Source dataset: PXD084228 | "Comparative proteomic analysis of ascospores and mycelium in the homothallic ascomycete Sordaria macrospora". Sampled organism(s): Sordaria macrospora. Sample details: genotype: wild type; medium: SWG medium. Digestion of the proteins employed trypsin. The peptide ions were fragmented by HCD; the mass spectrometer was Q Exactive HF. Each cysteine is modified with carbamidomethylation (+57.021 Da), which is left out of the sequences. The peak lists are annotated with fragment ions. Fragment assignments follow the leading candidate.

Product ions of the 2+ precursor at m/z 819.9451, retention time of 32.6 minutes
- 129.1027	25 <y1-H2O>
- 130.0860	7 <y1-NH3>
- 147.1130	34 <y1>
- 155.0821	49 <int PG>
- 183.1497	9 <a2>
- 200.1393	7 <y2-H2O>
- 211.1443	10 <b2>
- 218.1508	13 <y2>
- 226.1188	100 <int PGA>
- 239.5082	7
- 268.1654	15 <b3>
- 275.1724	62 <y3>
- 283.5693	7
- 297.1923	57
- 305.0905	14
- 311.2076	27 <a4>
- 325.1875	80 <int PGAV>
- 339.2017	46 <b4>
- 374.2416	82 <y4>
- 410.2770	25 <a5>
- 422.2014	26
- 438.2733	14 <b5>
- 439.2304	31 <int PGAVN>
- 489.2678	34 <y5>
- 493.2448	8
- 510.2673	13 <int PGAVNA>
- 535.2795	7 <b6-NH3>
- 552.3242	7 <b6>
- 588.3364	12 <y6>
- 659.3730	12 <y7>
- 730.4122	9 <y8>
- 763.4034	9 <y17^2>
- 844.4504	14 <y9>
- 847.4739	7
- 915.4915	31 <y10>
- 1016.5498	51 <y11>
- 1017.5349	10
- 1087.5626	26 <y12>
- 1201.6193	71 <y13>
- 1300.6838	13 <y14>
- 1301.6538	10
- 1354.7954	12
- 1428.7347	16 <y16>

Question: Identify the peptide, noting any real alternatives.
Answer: IPGAVNATANAAVDVGAK
Match probability: 0.99
Alternatives: -